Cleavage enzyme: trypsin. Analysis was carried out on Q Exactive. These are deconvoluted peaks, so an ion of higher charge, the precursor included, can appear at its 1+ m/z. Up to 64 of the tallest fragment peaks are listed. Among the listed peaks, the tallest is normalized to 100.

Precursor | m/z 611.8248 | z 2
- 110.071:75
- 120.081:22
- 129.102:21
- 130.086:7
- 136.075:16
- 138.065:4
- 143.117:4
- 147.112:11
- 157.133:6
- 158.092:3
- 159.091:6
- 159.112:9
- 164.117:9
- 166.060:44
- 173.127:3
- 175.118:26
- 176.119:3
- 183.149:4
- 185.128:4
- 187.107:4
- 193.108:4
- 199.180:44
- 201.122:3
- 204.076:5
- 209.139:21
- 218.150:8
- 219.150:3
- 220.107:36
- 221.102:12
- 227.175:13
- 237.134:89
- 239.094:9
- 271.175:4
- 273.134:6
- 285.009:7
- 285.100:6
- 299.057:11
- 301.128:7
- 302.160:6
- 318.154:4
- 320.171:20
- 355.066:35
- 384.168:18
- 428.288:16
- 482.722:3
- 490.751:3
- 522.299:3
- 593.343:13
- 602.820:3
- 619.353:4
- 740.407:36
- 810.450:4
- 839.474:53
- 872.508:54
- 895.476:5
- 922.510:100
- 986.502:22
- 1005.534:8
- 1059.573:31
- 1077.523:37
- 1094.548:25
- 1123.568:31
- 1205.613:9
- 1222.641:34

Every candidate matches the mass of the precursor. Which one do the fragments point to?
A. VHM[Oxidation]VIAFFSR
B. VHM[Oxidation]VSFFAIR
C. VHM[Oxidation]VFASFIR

Answer: C (VHM[Oxidation]VFASFIR).

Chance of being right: 99%
Ion assignments:
175.118: y(1)
522.299: y(4)
593.343: y(5)
740.407: y(6)
839.474: y(7)
986.502: y(8)
1123.568: y(9)
237.134: b(2)
384.168: b(3)
158.092: y(1)-17
271.175: y(2)-17
922.510: y(8)-64
1059.573: y(9)-64
320.171: b(3)-64
209.139: a(2)
602.820: precursor-18^2
1222.641: precursor
110.071: H immonium
120.081: F immonium
176.119: y(1) isotope